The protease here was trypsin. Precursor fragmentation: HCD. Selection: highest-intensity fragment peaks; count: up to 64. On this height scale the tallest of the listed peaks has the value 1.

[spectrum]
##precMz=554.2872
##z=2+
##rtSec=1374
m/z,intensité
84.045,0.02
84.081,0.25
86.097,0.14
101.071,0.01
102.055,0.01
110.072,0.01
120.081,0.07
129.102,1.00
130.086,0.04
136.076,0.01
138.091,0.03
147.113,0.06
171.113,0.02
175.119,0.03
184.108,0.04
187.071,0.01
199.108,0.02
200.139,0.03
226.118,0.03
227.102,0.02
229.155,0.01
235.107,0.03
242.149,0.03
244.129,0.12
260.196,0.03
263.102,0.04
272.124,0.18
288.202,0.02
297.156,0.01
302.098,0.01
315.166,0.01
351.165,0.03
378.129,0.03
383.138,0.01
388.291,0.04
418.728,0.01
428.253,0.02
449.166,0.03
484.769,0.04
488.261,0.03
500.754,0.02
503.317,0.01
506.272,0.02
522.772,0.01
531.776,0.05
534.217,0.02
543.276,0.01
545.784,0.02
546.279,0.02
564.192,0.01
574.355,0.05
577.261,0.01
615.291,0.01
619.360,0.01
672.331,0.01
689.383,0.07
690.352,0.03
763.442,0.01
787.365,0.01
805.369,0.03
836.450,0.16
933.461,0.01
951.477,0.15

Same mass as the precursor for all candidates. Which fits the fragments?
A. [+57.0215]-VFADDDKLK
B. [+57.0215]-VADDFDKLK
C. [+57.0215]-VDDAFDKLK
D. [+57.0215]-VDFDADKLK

[+57.0215]-VDFDADKLK, candidate D.

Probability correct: 0.85
Labelled peaks: 147.11 = y1 | 260.20 = y2 | 388.29 = y3 | 503.32 = y4 | 574.36 = y5 | 689.38 = y6 | 836.45 = y7 | 418.73 = y7 2+ | 951.48 = y8 | 272.12 = b2 | 534.22 = b4 | 130.09 = y1-NH3 | 933.46 = y8-H2O | 129.10 = a1 | 244.13 = a2 | 187.07 = int DA | 235.11 = int DF-CO | 263.10 = int DF | 302.10 = int DAD | 315.17 = int ADK | 378.13 = int DFD | 428.25 = int ADKL | 449.17 = int DFDA | 84.08 = immonium K-NH3 | 86.10 = immonium L/I | 120.08 = immonium F